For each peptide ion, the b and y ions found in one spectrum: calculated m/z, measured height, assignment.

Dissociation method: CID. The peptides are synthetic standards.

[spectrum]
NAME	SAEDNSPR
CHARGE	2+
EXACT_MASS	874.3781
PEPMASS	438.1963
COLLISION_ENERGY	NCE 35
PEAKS
159.0764  31% (b2+)
175.1190  2% (y1+)
237.1270  1% (y4++)
272.1717  30% (y2+)
288.1190  12% (b3+)
294.6404  1% (y5++)
359.1617  63% (y6++)
359.2037  63% (y3+)
394.6803  10% (y7++)
403.1460  12% (b4+)
473.2467  21% (y4+)
517.1889  6% (b5+)
588.2736  53% (y5+)
604.2209  5% (b6+)
701.2737  1% (b7+)
717.3162  100% (y6+)
788.3533  1% (y7+)

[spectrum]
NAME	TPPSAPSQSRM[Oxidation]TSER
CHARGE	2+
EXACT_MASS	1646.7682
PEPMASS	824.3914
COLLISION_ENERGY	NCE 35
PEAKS
304.1616  2% (y2+)
383.1925  2% (b4+)
391.1936  4% (y3+)
454.2296  11% (b5+)
492.2412  6% (y4+)
549.2538  1% (y9++)
551.2824  2% (b6+)
597.7802  14% (y10++)
629.2982  2% (b12++)
633.2988  10% (y11++)
638.3144  2% (b7+)
639.2767  9% (y5+)
672.8143  1% (b13++)
725.3412  100% (y13++)
766.3730  13% (b8+)
773.8676  42% (y14++)
795.3777  5% (y6+)
853.4050  1% (b9+)
882.4098  1% (y7+)
1009.5061  12% (b10+)
1010.4684  6% (y8+)
1097.5004  1% (y9+)
1156.5415  1% (b11+)
1194.5531  2% (y10+)
1257.5892  4% (b12+)
1265.5903  2% (y11+)
1344.6212  1% (b13+)
1352.6223  6% (y12+)
1449.6750  3% (y13+)
1473.6638  38% (b14+)

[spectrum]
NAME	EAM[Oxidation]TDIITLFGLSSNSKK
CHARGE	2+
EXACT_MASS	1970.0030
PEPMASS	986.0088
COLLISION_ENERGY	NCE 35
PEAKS
348.1224  4% (b3+)
362.2398  3% (y3+)
449.1701  4% (b4+)
476.2827  5% (y4+)
484.2640  6% (y9++)
563.3148  18% (y5+)
564.1970  16% (b5+)
591.3299  3% (y11++)
650.3468  39% (y6+)
677.2811  26% (b6+)
763.4308  20% (y7+)
790.3651  21% (b7+)
812.4512  13% (y15++)
820.4523  82% (y8+)
885.9689  16% (y16++)
891.4128  23% (b8+)
912.9561  8% (b17++)
967.5208  93% (y9+)
1004.4969  5% (b9+)
1080.6047  44% (y10+)
1151.5653  10% (b10+)
1181.6525  85% (y11+)
1208.5868  9% (b11+)
1294.7366  63% (y12+)
1321.6708  8% (b12+)
1407.8206  24% (y13+)
1408.7029  28% (b13+)
1495.7349  100% (b14+)
1522.8475  8% (y14+)
1609.7778  7% (b15+)
1623.8953  6% (y15+)
1696.8098  2% (b16+)
1770.9307  1% (y16+)
1824.9048  3% (b17+)

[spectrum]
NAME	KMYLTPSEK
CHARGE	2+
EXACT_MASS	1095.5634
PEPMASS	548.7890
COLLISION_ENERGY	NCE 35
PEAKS
230.6237  1% (y4++)
260.1427  7% (b2+)
276.1554  2% (y2+)
281.1476  1% (y5++)
319.1725  1% (b5++)
363.1874  2% (y3+)
411.2149  1% (b7++)
419.2213  1% (y7++)
423.2061  5% (b3+)
460.2402  34% (y4+)
475.7362  1% (b8++)
484.7415  2% (y8++)
536.2901  11% (b4+)
561.2878  21% (y5+)
637.3378  12% (b5+)
674.3719  22% (y6+)
734.3906  1% (b6+)
821.4226  3% (b7+)
837.4352  92% (y7+)
950.4652  14% (b8+)
968.4758  100% (y8+)

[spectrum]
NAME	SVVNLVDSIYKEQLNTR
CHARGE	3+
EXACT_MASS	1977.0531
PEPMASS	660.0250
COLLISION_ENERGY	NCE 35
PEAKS
187.1077  1% (b2+)
252.1505  1% (y4++)
276.1666  1% (y2+)
286.1761  3% (b3+)
316.1797  1% (y5++)
380.7010  1% (y6++)
390.2096  4% (y3+)
400.2191  1% (b4+)
444.7485  3% (y7++)
503.2936  5% (y4+)
513.3031  6% (b5+)
526.2802  3% (y8++)
582.8222  1% (y9++)
609.8401  1% (b11++)
612.3715  2% (b6+)
626.3383  4% (y10++)
631.3522  3% (y5+)
683.8517  13% (y11++)
727.3985  1% (b7+)
733.3859  38% (y12++)
738.3907  5% (b13++)
760.3948  2% (y6+)
789.9279  12% (y13++)
794.9327  3% (b14++)
814.4305  1% (b8+)
846.9494  44% (y14++)
851.9542  1% (b15++)
896.4836  100% (y15++)
902.4780  1% (b16++)
927.5146  1% (b9+)
946.0178  1% (y16++)
1051.5531  1% (y8+)
1090.5779  1% (b10+)
1164.6372  1% (y9+)
1218.6729  1% (b11+)
1251.6692  1% (y10+)
1347.7155  1% (b12+)
1475.7740  1% (b13+)

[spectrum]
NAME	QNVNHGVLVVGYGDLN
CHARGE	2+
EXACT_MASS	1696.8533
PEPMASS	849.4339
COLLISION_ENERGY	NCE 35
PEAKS
243.1088  1% (b2+)
246.1448  1% (y2+)
342.1772  1% (b3+)
361.1718  1% (y3+)
418.1932  5% (y4+)
456.2201  1% (b4+)
481.2643  1% (b9++)
530.7985  1% (b10++)
559.3093  4% (b11++)
581.2566  7% (y5+)
593.2791  5% (b5+)
638.2780  51% (y6+)
640.8409  6% (b12++)
650.3005  2% (b6+)
669.3517  4% (b13++)
726.8651  38% (b14++)
728.3832  2% (y14++)
737.3464  60% (y7+)
749.3689  21% (b7+)
783.4072  43% (b15++)
785.4046  4% (y15++)
836.4149  14% (y8+)
862.4530  18% (b8+)
949.4989  13% (y9+)
961.5214  73% (b9+)
1048.5674  1% (y10+)
1060.5898  100% (b10+)
1105.5887  3% (y11+)
1117.6113  12% (b11+)
1242.6477  2% (y12+)
1280.6746  28% (b12+)
1337.6960  3% (b13+)
1356.6907  2% (y13+)
1452.7230  3% (b14+)
1455.7590  1% (y14+)
1565.8070  1% (b15+)
1569.8020  1% (y15+)